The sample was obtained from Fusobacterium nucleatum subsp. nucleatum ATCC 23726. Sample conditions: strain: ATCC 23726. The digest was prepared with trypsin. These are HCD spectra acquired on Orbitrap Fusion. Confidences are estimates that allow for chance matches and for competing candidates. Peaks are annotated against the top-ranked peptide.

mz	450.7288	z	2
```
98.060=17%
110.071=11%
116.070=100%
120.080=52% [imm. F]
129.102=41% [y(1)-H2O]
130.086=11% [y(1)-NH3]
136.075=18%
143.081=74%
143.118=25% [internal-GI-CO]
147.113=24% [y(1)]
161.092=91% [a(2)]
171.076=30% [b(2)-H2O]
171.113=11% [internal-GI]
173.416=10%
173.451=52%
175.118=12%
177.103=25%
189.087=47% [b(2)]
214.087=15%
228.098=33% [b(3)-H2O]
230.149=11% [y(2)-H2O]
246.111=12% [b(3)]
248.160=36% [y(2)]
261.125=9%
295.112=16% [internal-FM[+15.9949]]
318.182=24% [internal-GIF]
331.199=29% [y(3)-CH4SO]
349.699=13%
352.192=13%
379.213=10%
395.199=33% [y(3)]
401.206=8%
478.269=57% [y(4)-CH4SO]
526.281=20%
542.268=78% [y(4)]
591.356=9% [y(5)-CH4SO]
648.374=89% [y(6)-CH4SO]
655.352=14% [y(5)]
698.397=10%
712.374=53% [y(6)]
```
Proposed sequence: STGIFM[+15.9949]TK 0.99
PTMs: oxidation on M6 | Elemental formula: C39H65N9O13S | Monoisotopic mass: 899.4423 Da | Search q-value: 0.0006 | Residues whose order the peaks leave open: S1-T2